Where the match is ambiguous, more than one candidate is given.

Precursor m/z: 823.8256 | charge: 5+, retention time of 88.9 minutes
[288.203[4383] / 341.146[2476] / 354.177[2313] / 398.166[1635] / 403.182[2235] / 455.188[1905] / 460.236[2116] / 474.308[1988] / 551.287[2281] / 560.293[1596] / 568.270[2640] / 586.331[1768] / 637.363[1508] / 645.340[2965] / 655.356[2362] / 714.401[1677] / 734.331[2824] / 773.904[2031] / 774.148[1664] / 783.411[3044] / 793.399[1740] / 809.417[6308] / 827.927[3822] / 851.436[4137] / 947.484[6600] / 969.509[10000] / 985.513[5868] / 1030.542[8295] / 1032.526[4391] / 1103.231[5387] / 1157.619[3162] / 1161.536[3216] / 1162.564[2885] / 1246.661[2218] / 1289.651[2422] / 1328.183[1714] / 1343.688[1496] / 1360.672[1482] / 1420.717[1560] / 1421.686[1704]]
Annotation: 403.182 -> y(4)+, 637.363 -> b(7)+, 793.399 -> y(21)+++, 809.417 -> b(9)+, 947.484 -> y(25)+++, 1162.564 -> b(12)+, 1420.717 -> y(25)++
Assignment: LQLGGPAGDPQQIDAYLEDLLKEDRLPTALHEKSPESA
Reliability: 60%
Competing matches: nothing close

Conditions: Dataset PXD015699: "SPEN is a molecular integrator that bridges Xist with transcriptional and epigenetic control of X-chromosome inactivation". The sample is from Mus musculus. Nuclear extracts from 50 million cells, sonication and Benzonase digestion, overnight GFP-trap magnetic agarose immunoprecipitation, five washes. Conditions of this sample: material: nuclear extract; extract: GFP-trap immunoprecipitate. Enzyme: trypsin. For these measurements the instrument was Q Exactive HF-X and fragmentation was done by HCD.